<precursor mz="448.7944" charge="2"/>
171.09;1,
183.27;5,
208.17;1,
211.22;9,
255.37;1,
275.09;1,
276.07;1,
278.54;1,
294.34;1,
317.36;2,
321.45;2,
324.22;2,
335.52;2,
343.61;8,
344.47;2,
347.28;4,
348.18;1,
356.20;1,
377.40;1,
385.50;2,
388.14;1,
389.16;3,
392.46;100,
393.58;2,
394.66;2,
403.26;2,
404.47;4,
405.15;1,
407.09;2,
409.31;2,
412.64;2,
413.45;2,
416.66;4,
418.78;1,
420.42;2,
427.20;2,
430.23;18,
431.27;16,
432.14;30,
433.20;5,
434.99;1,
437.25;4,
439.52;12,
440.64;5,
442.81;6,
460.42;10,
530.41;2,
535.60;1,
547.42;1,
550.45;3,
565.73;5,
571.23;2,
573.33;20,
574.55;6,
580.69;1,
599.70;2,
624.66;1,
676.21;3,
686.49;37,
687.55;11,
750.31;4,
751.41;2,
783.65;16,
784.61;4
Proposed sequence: LPILIAEK, 99%
Modifications: none | Molecular formula: C43H77N9O11 | Precursor mass error: -0.0 ppm | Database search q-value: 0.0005
Explained peaks:
171.09;1 (none),
183.27;5 (a2),
208.17;1 (none),
211.22;9 (b2),
255.37;1 (none),
275.09;1 (none),
276.07;1 (none),
278.54;1 (none),
294.34;1 (none),
317.36;2 (none),
321.45;2 (none),
324.22;2 (b3),
335.52;2 (none),
343.61;8 (none),
344.47;2 (none),
347.28;4 (y3),
348.18;1 (none),
356.20;1 (none),
377.40;1 (none),
385.50;2 (none),
388.14;1 (none),
389.16;3 (none),
392.46;100 (y7²⁺),
393.58;2 (none),
394.66;2 (none),
403.26;2 (none),
404.47;4 (none),
405.15;1 (none),
407.09;2 (none),
409.31;2 (none),
412.64;2 (none),
413.45;2 (none),
416.66;4 (none),
418.78;1 (none),
420.42;2 (none),
427.20;2 (none),
430.23;18 (none),
431.27;16 (none),
432.14;30 (none),
433.20;5 (none),
434.99;1 (none),
437.25;4 (b4),
439.52;12 (precursor-H2O²⁺),
440.64;5 (none),
442.81;6 (none),
460.42;10 (y4),
530.41;2 (none),
535.60;1 (none),
547.42;1 (none),
550.45;3 (b5),
565.73;5 (none),
571.23;2 (none),
573.33;20 (y5),
574.55;6 (none),
580.69;1 (none),
599.70;2 (none),
624.66;1 (none),
676.21;3 (none),
686.49;37 (y6),
687.55;11 (y6 iso1),
750.31;4 (none),
751.41;2 (none),
783.65;16 (y7),
784.61;4 (y7 iso1)

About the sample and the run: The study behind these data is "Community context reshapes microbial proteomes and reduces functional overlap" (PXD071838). Proteins were digested with trypsin. The data were collected using CID fragmentation. Fragments were measured at unit resolution, so match them within 0.5 m/z.